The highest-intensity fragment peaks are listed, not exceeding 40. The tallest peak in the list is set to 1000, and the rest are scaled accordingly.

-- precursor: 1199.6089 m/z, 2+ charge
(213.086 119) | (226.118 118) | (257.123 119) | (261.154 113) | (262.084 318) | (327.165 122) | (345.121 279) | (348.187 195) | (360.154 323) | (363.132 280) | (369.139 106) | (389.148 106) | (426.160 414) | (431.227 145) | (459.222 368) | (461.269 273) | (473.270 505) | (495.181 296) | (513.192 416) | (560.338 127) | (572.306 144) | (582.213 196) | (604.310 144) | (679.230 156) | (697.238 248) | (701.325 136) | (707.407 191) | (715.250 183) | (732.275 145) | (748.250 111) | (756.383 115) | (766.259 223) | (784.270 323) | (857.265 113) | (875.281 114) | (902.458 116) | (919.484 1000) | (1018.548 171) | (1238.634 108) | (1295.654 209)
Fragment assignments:
- y2+, 261.154
- y3+, 348.187
- y4+, 461.269
- y5+, 560.338
- y6+, 707.407
- y8+, 919.484
- y9+, 1018.548
- y11+, 1238.634
- y12+, 1295.654
- b2+, 262.084
- b3+, 363.132
- y8-NH3+, 902.458
- b3-H2O+, 345.121
- b7-H2O+, 701.325
- PDF internal, 360.154
- VPDF internal, 459.222
- PDFVL internal, 572.306
Assignment: M[Oxidation]NTITAAITAVGGYVPDFVLSNK (0.99)
Modifications: oxidation on M1 | Molecular formula: C107H172N26O34S | Calculated mass: 2397.2250 Da | Matched intensity: 49% | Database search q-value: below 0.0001 | From protein: Beta-ketoacyl-[acyl-carrier-protein] synthase III (fabH, A5FM89) | Measured neutral mass: 2397.203 Da

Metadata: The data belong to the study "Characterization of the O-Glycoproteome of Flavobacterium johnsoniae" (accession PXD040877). The sample was obtained from Flavobacterium johnsoniae UW101. Recorded for this sample: strain: UW101; material: soluble fraction; extract: SDS-PAGE gel bands, trypsin digest. Digestion was done with trypsin. The instrument used was Orbitrap Fusion Lumos.